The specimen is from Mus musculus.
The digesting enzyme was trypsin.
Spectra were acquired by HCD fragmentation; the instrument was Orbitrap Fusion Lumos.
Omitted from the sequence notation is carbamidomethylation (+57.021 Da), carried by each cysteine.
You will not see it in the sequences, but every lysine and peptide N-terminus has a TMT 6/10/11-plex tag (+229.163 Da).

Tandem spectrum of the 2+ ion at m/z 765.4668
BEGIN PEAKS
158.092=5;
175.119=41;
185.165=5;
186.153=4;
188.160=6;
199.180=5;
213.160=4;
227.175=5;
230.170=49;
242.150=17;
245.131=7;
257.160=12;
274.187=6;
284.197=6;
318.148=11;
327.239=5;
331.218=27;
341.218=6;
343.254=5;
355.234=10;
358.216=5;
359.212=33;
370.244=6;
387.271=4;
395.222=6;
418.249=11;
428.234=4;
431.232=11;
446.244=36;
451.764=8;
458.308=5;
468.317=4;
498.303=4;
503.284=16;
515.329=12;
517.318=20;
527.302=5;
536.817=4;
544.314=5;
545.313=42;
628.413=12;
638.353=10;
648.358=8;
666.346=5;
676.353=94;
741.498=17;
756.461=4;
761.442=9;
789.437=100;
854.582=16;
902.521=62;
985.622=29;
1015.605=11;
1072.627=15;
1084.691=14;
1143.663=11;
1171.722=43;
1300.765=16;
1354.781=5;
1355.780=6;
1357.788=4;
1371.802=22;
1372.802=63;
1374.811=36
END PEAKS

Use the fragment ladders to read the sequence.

At charge 2+, a precursor m/z of 765.4668 gives a neutral mass of 1528.919 Da.

y ladder, starting at 19.018 for water plus a proton, read from the C-terminus:
y1 175.119: +156.101 = R
y2 274.187: +99.068 = V
y3 387.271: +113.084 = L/I
y4 458.308: +71.037 = A
y5 515.329: +57.021 = G
y6 628.413: +113.084 = L/I
y7 741.498: +113.085 = L/I
y8 854.582: +113.084 = L/I
y9 985.622: +131.040 = M
y10 1084.691: +99.069 = V
y11 1171.722: +87.031 = S
From the final y ion to the whole peptide (MH+): 358.20 = E with the terminal +229.16

Reading from the N-terminal end, the b series starts at a proton (1.007):
b1 359.212: +358.205 = E with the terminal +229.16
b2 446.244: +87.032 = S
b3 545.313: +99.069 = V
b4 676.353: +131.040 = M
b5 789.437: +113.084 = L/I
b6 902.521: +113.084 = L/I
b7 1015.605: +113.084 = L/I
b8 1072.627: +57.022 = G
b9 1143.663: +71.036 = A
What remains between the final b ion and the whole peptide (MH+, less water)? 368.25 = a gap of unknown composition

Sequence matched: ESVMIIIGALVR (theoretical mass 1528.921 Da). Telling L from I takes more than these masses.

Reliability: 0.99
Fragment assignments: 158.092 y1-17; 175.119 y1; 185.165 internal LV-28; 199.180 internal II-28; 213.160 internal LV; 227.175 internal II; 230.170 whole tag; 242.150 internal IGA; 245.131 internal MI; 257.160 y2-17; 274.187 y2; 284.197 internal IIG; 318.148 internal SVM; 331.218 a1; 341.218 internal GALV; 355.234 internal IIGA; 358.216 internal MII; 359.212 b1; 370.244 y3-17; 387.271 y3; 418.249 a2; 428.234 b2-18; 431.232 internal SVMI; 446.244 b2; 458.308 y4; 498.303 y5-17; 515.329 y5; 517.318 a3; 527.302 b3-18; 545.313 b3; 628.413 y6; 648.358 a4; 676.353 b4; 741.498 y7; 756.461 p-18^2; 761.442 a5; 789.437 b5; 854.582 y8; 902.521 b6; 985.622 y9; 1015.605 b7; 1072.627 b8; 1084.691 y10; 1143.663 b9; 1171.722 y11